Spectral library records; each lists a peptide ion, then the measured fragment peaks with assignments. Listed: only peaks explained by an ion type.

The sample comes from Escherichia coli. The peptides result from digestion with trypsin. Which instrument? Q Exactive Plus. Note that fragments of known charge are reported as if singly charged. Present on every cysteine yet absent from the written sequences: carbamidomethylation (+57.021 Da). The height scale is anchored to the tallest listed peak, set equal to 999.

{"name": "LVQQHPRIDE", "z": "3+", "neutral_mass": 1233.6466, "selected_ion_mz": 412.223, "moz": [101.071, 110.072, 148.060, 185.165, 213.159, 228.134, 257.125, 376.172, 394.182, 438.721, 482.273, 493.252, 502.749, 532.271, 629.324, 766.384, 877.419, 894.442, 1005.480, 1022.500, 1121.569], "RelativeIntensity": [48, 225, 34, 551, 93, 121, 49, 34, 52, 102, 70, 47, 498, 41, 999, 572, 171, 197, 861, 141, 719], "annotation": ["imm. Q", "imm. H", "y1", "a2", "b2", "int(VQ)", "int(QQ)", "y3", "int(QQH)", "y7-18^2", "int(PRID)", "int(VQQH)", "y8-18^2", "y4", "y5", "y6", "y7-17", "y7", "y8-17", "y8", "y9"]}
Match probability: 0.99

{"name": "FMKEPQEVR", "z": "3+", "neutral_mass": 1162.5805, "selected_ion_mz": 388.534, "moz": [104.053, 120.081, 175.119, 251.121, 260.143, 274.187, 403.230, 434.730, 514.260, 531.290, 611.316, 628.342, 739.375, 757.384, 885.479, 1016.521], "RelativeIntensity": [43, 999, 87, 135, 92, 115, 124, 41, 86, 44, 42, 613, 74, 258, 230, 152], "annotation": ["imm. M", "imm. F", "y1", "a2", "int(MK)", "y2", "y3", "y7-17^2", "y4-17", "y4", "y5-17", "y5", "y6-18", "y6", "y7", "y8"]}
Match probability: 0.99